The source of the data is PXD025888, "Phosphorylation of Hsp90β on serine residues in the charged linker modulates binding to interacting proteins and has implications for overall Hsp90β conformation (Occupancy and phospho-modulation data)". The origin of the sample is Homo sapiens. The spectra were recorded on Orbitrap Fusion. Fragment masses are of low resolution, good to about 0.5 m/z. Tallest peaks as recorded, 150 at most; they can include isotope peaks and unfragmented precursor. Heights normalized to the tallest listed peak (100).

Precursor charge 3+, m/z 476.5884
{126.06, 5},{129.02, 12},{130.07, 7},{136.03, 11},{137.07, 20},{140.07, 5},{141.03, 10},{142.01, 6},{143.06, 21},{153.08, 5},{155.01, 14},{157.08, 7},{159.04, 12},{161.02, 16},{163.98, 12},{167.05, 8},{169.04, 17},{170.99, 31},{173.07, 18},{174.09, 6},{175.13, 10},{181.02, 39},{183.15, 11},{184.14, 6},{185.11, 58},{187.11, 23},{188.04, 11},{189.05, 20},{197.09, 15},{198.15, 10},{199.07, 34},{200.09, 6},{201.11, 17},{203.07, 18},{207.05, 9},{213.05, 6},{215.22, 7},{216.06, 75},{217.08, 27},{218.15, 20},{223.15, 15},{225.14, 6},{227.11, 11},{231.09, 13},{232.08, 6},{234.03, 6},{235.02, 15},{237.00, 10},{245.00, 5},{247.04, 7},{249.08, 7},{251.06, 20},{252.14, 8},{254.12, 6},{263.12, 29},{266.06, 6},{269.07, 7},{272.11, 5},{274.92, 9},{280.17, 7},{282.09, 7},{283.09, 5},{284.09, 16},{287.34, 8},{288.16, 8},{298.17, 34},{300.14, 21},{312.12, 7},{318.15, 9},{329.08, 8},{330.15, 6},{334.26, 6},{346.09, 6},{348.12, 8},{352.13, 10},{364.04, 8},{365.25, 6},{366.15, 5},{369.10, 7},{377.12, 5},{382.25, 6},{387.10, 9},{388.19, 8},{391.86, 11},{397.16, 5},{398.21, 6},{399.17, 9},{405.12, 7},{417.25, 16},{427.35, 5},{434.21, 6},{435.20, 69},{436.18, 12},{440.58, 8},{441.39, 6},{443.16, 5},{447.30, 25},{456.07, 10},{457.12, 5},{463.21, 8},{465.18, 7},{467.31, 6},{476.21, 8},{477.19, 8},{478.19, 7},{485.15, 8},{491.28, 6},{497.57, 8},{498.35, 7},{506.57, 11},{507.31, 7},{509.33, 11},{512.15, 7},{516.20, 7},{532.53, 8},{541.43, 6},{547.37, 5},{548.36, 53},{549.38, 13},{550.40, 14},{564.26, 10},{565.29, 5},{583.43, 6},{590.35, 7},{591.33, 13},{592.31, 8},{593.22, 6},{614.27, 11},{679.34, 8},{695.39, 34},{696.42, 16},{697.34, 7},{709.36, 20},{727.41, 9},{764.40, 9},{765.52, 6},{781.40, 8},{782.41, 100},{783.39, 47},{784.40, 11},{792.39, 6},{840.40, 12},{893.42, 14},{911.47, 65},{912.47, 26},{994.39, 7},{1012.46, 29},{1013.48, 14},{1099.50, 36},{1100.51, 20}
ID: SQISTESFLHLR[Label:13C(6)15N(4)] [99%]
Mods: a heavy SILAC label on R12
Formula: C56[13C]6H100N14[15N]4O20
Theoretical neutral mass: 1426.7444 Da
Error: -0.7 ppm
Source protein: 5-oxoprolinase (OPLAH, O14841)
Location: 570-581
Protein's organism: Homo sapiens
Neutral mass: 1426.743 Da
Order not fixed by the main ion series: S1-Q2
Marked peaks:
* 167.05 = y1-H2O+
* 185.11 = y1+
* 199.07 = b2-NH3+
* 216.06 = b2+
* 280.17 = y2-H2O+
* 298.17 = y2+
* 312.12 = b3-NH3+
* 329.08 = b3+
* 391.86 = y6++
* 398.21 = b4-H2O+
* 417.25 = y3-H2O+
* 435.20 = y3+
* 436.18 = y3+ iso1
* 440.58 = b8++
* 548.36 = y4+
* 549.38 = y4+ iso1
* 550.40 = y9++
* 695.39 = y5+
* 696.42 = y5+ iso1
* 782.41 = y6+
* 783.39 = y6+ iso1
* 911.47 = y7+
* 912.47 = y7+ iso1
* 1012.46 = y8+
* 1013.48 = y8+ iso1
* 1099.50 = y9+
* 1100.51 = y9+ iso1